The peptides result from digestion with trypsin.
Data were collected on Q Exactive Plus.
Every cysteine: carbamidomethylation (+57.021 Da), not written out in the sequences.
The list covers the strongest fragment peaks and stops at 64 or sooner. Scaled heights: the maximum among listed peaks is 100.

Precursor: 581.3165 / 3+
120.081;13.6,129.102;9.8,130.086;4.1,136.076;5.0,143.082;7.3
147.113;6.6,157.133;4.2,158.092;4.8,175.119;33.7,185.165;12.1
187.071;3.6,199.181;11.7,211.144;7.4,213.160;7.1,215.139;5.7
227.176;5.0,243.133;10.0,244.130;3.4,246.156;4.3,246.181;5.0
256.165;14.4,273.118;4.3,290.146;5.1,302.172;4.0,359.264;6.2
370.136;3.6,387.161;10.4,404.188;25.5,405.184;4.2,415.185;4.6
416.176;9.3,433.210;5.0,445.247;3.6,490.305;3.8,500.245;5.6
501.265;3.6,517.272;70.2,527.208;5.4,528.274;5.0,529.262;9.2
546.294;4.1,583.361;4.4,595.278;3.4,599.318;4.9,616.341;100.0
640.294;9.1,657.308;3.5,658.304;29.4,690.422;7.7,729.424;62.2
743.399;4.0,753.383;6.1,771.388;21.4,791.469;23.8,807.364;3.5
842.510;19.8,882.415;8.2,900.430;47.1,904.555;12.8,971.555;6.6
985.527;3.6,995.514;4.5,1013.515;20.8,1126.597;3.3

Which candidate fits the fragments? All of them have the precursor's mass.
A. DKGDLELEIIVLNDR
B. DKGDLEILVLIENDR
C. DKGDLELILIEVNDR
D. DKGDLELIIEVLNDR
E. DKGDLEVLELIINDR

A. Matched b and y ion counts: 16 for A, 9 for B, 9 for C, 12 for D and 9 for E.

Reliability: 0.98
Peak labels: y1-NH3 = 158.09, y1 = 175.12, int IV-CO = 185.17, int II-CO = 199.18, int IV = 213.16, int LE-CO = 215.14, int II = 227.18, int LE = 243.13, b2 = 244.13, y2-NH3 = 273.12, y2 = 290.15, y3-NH3 = 387.16, y3 = 404.19, int GDLE = 415.19, b4 = 416.18, y4-NH3 = 500.25, a5 = 501.27, y4 = 517.27, b5 = 529.26, y5-NH3 = 599.32, y5 = 616.34, b6-H2O = 640.29, b6 = 658.30, y6 = 729.42, b7-H2O = 753.38, b7 = 771.39, y7 = 842.51, b8-H2O = 882.42, b8 = 900.43, y8 = 971.56, b9 = 1013.52, b10 = 1126.60